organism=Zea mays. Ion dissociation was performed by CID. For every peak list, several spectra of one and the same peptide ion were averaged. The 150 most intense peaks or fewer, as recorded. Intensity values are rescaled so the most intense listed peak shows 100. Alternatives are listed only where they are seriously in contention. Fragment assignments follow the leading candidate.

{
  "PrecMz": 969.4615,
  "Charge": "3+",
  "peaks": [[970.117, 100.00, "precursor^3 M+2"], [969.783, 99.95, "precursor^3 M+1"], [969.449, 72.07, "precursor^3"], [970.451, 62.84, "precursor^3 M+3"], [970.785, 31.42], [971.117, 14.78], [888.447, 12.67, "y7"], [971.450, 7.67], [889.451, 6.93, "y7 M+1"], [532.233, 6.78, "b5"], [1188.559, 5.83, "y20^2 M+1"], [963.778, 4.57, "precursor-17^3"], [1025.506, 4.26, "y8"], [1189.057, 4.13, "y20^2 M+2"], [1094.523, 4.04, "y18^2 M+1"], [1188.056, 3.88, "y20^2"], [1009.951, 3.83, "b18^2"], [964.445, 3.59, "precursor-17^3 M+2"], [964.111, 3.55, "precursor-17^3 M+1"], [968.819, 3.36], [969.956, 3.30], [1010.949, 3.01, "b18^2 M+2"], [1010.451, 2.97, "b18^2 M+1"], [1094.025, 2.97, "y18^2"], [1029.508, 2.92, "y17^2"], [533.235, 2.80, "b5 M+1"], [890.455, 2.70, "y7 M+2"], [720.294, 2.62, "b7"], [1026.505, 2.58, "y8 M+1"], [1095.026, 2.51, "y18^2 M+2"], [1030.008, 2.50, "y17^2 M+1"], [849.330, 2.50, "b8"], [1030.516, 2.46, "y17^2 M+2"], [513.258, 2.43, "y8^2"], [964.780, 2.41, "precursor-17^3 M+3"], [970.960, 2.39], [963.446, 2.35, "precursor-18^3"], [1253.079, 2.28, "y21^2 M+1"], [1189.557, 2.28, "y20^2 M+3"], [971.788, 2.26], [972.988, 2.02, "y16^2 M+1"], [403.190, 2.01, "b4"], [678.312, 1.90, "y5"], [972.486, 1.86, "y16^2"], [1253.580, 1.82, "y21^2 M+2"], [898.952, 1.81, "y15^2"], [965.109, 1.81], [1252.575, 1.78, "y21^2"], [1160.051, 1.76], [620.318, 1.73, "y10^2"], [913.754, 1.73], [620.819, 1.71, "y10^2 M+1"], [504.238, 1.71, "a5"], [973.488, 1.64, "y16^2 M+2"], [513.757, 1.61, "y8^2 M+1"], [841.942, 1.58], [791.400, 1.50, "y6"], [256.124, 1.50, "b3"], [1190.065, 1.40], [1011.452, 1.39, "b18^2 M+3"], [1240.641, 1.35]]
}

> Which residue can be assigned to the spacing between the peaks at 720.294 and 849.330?
A gap of 129.036 fits glutamate (E), residue mass 129.043.

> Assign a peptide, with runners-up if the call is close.
PASFEGMENFDTDLITLHPILTEC[Carbamidomethyl]R
Est. probability: 99%